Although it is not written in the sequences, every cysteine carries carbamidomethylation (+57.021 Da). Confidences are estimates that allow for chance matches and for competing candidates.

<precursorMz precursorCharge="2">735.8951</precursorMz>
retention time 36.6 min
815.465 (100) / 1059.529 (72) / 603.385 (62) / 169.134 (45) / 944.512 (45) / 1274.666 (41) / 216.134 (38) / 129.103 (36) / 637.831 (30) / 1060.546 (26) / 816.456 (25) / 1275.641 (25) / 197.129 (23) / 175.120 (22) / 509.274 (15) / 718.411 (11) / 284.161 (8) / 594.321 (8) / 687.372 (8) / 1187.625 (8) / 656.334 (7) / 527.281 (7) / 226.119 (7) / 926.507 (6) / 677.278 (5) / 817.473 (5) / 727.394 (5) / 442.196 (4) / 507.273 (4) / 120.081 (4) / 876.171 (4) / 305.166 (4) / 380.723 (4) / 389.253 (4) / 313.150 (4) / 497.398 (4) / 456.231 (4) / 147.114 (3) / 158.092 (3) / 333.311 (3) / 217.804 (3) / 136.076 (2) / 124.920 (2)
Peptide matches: {"PVSKDEPDTLTLR": "confident"}
Mods: none
Formula: C63H107N17O23
Monoisotopic mass: 1469.7726 Da
Precursor mass error: +2.1 ppm
Backbone bonds with an ion: 10 of 12
Protein's organism: Homo sapiens
Observed mass: 1469.776 Da
Fragment assignments: y1-NH3 158.092 | a2 169.134 | y1 175.120 | b2 197.129 | int(SK) 216.134 | b3 284.161 | y3 389.253 | b5-H2O 509.274 | b5 527.281 | y10^2+ 594.321 | y5 603.385 | y11^2+ 637.831 | b6 656.334 | y12^2+ 687.372 | y6 718.411 | prec-NH3^2+ 727.394 | y7 815.465 | y8-H2O 926.507 | y8 944.512 | y9 1059.529 | y10 1187.625 | y11 1274.666

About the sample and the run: Sample: Homo sapiens. These are HCD spectra.